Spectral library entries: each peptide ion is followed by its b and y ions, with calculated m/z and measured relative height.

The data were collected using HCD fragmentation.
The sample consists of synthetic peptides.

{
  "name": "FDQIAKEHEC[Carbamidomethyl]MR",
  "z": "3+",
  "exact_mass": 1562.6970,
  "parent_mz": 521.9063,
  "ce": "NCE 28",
  "mass_to_charge": [175.119, 263.103, 366.649, 391.161, 431.171, 466.190, 485.243, 495.218, 504.245, 530.737, 549.764, 587.279, 595.233, 651.308, 708.822, 732.292, 832.420, 861.334, 989.429, 1060.466],
  "h": [6, 24, 9, 20, 5, 12, 3, 20, 2, 79, 3, 64, 16, 51, 100, 18, 2, 14, 2, 8],
  "ann": ["y1", "b2", "y5(2+)", "b3", "y6(2+)", "y3", "b8(2+)", "y7(2+)", "b4", "y8(2+)", "b9(2+)", "y9(2+)", "y4", "y10(2+)", "y11(2+)", "y5", "b7", "y6", "y7", "y8"]
}

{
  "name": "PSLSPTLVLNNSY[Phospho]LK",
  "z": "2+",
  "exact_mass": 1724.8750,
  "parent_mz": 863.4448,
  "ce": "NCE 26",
  "mass_to_charge": [147.113, 185.092, 260.197, 298.176, 385.208, 482.261, 503.227, 583.309, 590.259, 671.344, 696.393, 704.302, 714.860, 771.402, 795.461, 814.918, 818.344, 908.545, 931.428, 1022.588, 1030.497, 1136.631, 1143.581, 1244.629, 1341.681, 1428.713, 1466.693, 1541.797, 1579.777, 1628.829],
  "h": [5, 16, 6, 20, 61, 4, 5, 6, 6, 27, 14, 9, 16, 7, 22, 4, 26, 10, 51, 3, 33, 2, 12, 10, 100, 27, 2, 7, 3, 2],
  "ann": ["y1", "b2", "y2", "b3", "b4", "b5", "y3", "b6", "y4", "y11(2+)", "b7", "y5", "y12(2+)", "y13(2+)", "b8", "y14(2+)", "y6", "b9", "y7", "b10", "y8", "b11", "y9", "y10", "y11", "y12", "b13", "y13", "b14", "y14"]
}

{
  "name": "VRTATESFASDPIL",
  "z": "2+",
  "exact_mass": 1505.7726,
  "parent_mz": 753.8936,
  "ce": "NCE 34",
  "mass_to_charge": [132.102, 245.186, 256.177, 342.239, 357.224, 373.196, 428.262, 446.730, 457.266, 482.248, 525.764, 529.309, 583.278, 631.804, 658.352, 745.384, 892.452, 963.489, 1050.521, 1165.548, 1262.601, 1375.685],
  "h": [2, 7, 3, 34, 1, 3, 2, 4, 3, 5, 2, 3, 2, 3, 11, 17, 17, 12, 10, 100, 2, 2],
  "ann": ["y1", "y2", "b2", "y3", "b3", "b7(2+)", "b4", "b8(2+)", "y4", "b9(2+)", "b10(2+)", "b5", "b11(2+)", "b12(2+)", "b6", "b7", "b8", "b9", "b10", "b11", "b12", "b13"]
}

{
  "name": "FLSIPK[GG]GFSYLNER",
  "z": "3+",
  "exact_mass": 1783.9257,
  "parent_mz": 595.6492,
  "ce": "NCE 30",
  "mass_to_charge": [175.119, 261.160, 348.192, 418.204, 531.289, 614.309, 662.836, 694.352, 719.378, 781.384, 928.452, 985.474, 1324.664],
  "h": [1, 7, 4, 3, 4, 2, 100, 4, 3, 6, 1, 7, 3],
  "ann": ["y1", "b2", "b3", "y3", "y4", "y9(2+)", "y10(2+)", "y5", "y11(2+)", "y6", "y7", "y8", "y10"]
}

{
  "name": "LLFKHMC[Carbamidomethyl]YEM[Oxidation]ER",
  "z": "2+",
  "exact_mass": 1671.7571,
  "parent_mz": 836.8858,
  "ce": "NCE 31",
  "mass_to_charge": [175.119, 227.175, 304.162, 374.244, 451.197, 502.339, 580.240, 586.220, 639.398, 650.268, 723.802, 743.303, 770.438, 780.344, 903.333, 930.469, 1034.374, 1093.532, 1171.433, 1222.575, 1299.528, 1446.596, 1498.653],
  "h": [22, 66, 5, 19, 9, 8, 7, 63, 5, 44, 56, 10, 20, 17, 36, 6, 69, 2, 100, 5, 13, 7, 2],
  "ann": ["y1", "b2", "y2", "b3", "y3", "b4", "y4", "y8(2+)", "b5", "y9(2+)", "y10(2+)", "y5", "b6", "y11(2+)", "y6", "b7", "y7", "b8", "y8", "b9", "y9", "y10", "b11"]
}

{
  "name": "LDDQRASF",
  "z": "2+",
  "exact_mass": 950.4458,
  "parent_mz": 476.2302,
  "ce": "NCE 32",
  "mass_to_charge": [166.086, 229.118, 253.118, 480.257, 608.315, 699.342, 723.342, 786.374, 838.369],
  "h": [21, 16, 8, 9, 66, 4, 64, 5, 100],
  "ann": ["y1", "b2", "y2", "y4", "y5", "b6", "y6", "b7", "y7"]
}

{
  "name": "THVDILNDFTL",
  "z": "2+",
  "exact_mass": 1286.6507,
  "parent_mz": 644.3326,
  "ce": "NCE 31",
  "mass_to_charge": [132.102, 233.150, 239.114, 338.182, 453.209, 454.727, 566.293, 578.785, 679.377, 793.420, 908.447, 1055.516],
  "h": [19, 69, 47, 33, 29, 19, 75, 13, 60, 12, 100, 39],
  "ann": ["y1", "y2", "b2", "b3", "b4", "b8(2+)", "b5", "b10(2+)", "b6", "b7", "b8", "b9"]
}

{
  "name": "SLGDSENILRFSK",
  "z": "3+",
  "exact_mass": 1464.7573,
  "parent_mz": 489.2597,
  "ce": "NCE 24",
  "mass_to_charge": [201.123, 547.304, 604.817, 633.328, 650.398, 689.870],
  "h": [9, 8, 4, 100, 2, 2],
  "ann": ["b2", "y9(2+)", "y10(2+)", "y11(2+)", "y5", "y12(2+)"]
}

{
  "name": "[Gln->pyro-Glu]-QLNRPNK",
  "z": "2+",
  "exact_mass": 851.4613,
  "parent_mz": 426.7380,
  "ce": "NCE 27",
  "mass_to_charge": [147.113, 225.123, 248.137, 261.156, 314.680, 339.166, 358.208, 495.267, 514.310, 592.320, 628.353, 706.363],
  "h": [52, 13, 7, 9, 11, 15, 46, 100, 16, 7, 12, 69],
  "ann": ["y1", "b2", "b4(2+)", "y2", "y5(2+)", "b3", "y3", "b4", "y4", "b5", "y5", "b6"]
}

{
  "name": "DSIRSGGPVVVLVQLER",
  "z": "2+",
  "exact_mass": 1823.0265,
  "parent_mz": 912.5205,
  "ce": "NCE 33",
  "mass_to_charge": [175.119, 417.246, 472.251, 484.762, 534.296, 545.304, 559.283, 590.838, 644.373, 673.326, 754.949, 757.457, 811.491, 855.007, 856.525, 869.448, 955.594, 968.516, 1067.584, 1151.715, 1180.668, 1208.736, 1265.758, 1279.737, 1352.790, 1407.795, 1649.922],
  "h": [26, 2, 9, 9, 11, 4, 1, 6, 3, 2, 5, 5, 5, 100, 7, 5, 7, 9, 9, 8, 6, 5, 10, 6, 16, 3, 6],
  "ann": ["y1", "y3", "b4", "b10(2+)", "b11(2+)", "y4", "b5", "b12(2+)", "y5", "b7", "y14(2+)", "y6", "y15(2+)", "y16(2+)", "y7", "b9", "y8", "b10", "b11", "y10", "b12", "y11", "y12", "b13", "y13", "b14", "b16"]
}

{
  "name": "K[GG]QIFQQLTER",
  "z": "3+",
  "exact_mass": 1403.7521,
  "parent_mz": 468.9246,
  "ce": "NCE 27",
  "mass_to_charge": [175.119, 203.108, 259.650, 304.162, 316.182, 323.680, 371.204, 380.211, 387.709, 405.209, 461.243, 484.288, 500.782, 518.293, 631.356, 646.352, 759.415, 774.410, 887.473, 921.479],
  "h": [13, 2, 4, 12, 7, 3, 26, 19, 3, 100, 3, 62, 2, 94, 48, 71, 25, 14, 19, 4],
  "ann": ["y1", "y3(2+)", "y4(2+)", "y2", "b4(2+)", "y5(2+)", "b2", "b5(2+)", "y6(2+)", "y3", "y7(2+)", "b3", "b7(2+)", "y4", "b4", "y5", "b5", "y6", "b6", "y7"]
}

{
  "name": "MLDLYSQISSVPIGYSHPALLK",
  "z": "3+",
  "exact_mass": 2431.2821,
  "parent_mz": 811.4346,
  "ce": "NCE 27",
  "mass_to_charge": [147.113, 245.132, 360.159, 473.243, 493.277, 541.371, 598.345, 636.306, 647.880, 691.396, 734.912, 791.454, 851.397, 855.483, 898.999, 928.525, 964.481, 980.531, 985.547, 1037.073, 1094.586, 1098.631, 1195.683, 1294.752, 1468.816],
  "h": [12, 21, 67, 17, 4, 17, 75, 12, 8, 4, 25, 17, 8, 4, 29, 4, 8, 21, 25, 8, 17, 4, 100, 4, 8],
  "ann": ["y1", "b2", "b3", "b4", "y9(2+)", "y5", "y11(2+)", "b5", "y12(2+)", "y13(2+)", "y14(2+)", "y15(2+)", "b7", "y16(2+)", "y17(2+)", "y8", "b8", "y18(2+)", "y9", "y19(2+)", "y20(2+)", "y10", "y11", "y12", "y14"]
}